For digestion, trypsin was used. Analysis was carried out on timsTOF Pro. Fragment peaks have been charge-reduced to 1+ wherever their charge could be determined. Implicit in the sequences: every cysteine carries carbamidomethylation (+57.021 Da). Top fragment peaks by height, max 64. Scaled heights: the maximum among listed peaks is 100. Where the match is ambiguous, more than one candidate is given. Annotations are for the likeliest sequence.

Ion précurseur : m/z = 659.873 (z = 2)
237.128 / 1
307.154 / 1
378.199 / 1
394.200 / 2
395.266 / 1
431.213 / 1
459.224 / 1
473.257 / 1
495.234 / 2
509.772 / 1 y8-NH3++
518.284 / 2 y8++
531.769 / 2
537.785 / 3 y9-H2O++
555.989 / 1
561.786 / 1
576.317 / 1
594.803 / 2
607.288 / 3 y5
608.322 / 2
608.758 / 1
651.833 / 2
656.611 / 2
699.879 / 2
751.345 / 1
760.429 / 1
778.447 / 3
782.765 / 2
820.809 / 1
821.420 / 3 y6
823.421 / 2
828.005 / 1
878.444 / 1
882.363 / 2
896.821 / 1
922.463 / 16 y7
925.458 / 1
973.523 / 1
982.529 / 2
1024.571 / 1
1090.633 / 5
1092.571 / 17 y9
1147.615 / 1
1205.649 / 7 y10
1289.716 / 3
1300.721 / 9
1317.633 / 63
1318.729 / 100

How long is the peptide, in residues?
Number of residues: 11.

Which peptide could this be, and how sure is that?
LLGITK[hydroxyisobutyryl]DSVMR
Probability correct: 90%

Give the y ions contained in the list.
y5, y6, y7, y8, y9 and y10.

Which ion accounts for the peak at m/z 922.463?
mz=922.463; ion=y7; description=the last 7 residues (TKDSVMR), charge 1+

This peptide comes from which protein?
Talin-2 (Tln2, Q71LX4), residues 332 to 342.

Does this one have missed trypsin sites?
The peptide contains none.